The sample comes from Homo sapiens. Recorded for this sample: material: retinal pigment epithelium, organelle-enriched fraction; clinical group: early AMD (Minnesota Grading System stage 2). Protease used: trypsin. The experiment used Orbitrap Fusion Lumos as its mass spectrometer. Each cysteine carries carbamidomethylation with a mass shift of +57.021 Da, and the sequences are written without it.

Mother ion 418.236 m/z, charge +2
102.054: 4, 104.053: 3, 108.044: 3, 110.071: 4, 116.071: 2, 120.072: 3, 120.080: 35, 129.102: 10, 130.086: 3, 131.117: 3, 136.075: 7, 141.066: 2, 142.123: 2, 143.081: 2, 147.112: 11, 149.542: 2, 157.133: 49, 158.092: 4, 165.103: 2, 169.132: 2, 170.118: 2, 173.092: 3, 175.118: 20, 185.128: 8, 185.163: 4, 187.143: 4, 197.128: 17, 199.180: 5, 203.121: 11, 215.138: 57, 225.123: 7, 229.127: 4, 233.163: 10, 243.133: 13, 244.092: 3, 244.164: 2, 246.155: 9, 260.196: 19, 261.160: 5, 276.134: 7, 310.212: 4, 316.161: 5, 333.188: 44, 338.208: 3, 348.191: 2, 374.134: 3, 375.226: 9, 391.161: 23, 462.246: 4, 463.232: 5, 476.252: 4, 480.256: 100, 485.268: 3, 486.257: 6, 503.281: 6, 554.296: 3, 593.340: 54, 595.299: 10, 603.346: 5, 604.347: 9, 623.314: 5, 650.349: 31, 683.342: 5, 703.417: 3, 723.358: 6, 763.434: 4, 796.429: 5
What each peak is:
- a1, 102.05
- imm(F), 120.08
- y1-NH3, 158.09
- y1, 175.12
- a2, 215.14
- b2-H2O, 225.12
- y2-NH3, 229.13
- IF-CO internal, 233.16
- b2, 243.13
- y2, 246.16
- IF internal, 261.16
- y3-NH3, 316.16
- y3, 333.19
- b3-H2O, 338.21
- IFS internal, 348.19
- y4-H2O, 462.25
- y4-NH3, 463.23
- y4, 480.26
- b4-H2O, 485.27
- b4, 503.28
- y5, 593.34
Proposed peptides: {"ELIFSAR": "99%"}
Formula: C38H62N10O11
Protein match: Methylglutaconyl-CoA hydratase, mitochondrial (AUH, Q13825)
Position in protein: 235-241
Precursor neutral mass: 834.457 Da
Residues the ladder does not order: E1-L2